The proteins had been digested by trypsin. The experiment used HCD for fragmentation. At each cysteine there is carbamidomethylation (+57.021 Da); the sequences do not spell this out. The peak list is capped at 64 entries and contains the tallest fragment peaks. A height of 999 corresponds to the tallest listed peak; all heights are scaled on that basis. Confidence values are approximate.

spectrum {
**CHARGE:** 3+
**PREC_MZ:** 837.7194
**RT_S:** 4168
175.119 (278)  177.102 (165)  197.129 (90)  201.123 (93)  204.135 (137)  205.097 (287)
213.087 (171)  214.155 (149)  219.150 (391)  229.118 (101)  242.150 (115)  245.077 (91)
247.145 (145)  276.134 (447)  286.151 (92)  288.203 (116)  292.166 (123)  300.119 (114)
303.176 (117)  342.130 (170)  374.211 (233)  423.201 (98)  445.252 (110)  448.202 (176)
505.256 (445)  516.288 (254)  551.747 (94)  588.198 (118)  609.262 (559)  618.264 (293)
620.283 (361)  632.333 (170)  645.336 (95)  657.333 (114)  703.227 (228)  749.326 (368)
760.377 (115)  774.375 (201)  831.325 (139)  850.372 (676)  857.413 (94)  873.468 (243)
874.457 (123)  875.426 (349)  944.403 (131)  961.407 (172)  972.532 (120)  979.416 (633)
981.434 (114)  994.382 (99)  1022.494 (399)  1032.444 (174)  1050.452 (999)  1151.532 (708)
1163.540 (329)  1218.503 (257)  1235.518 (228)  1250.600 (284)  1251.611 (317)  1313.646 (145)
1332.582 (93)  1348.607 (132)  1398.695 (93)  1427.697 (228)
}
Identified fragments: 1050.452 [y9], 850.372 [y7], 979.416 [y8], 609.262 [b10-18^2], 505.256 [y4], 749.326 [y6], 620.283 [y5], 1163.540 [y10], 618.264 [b10^2], 175.119 [y1], 1218.503 [b10-17], 374.211 [y3], 1235.518 [b10], 703.227 [internal PDEMDD], 1032.444 [y9-18], 961.407 [y8-18], 213.087 [internal PD], 342.130 [internal PDE], 214.155 [a2], 1348.607 [b11], 292.166 [internal YK], 588.198 [internal PDEMD], 303.176 [y2], 242.150 [b2], 229.118 [internal DL], 857.413 [b7-17], 551.747 [b9-18^2], 201.123 [internal DL-28], 286.151 [y2-17], 245.077 [internal DE]
Sequences that fit:
* QLYKPDEMDDLLAETEDMAQR 99%
PTMs: none | Precursor mass error: +2.3 ppm | Matched intensity: 54% | Cleavages seen: 12 of 20 | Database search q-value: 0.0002 | Order not shown by the fragments: Q1-L2, Y3-D10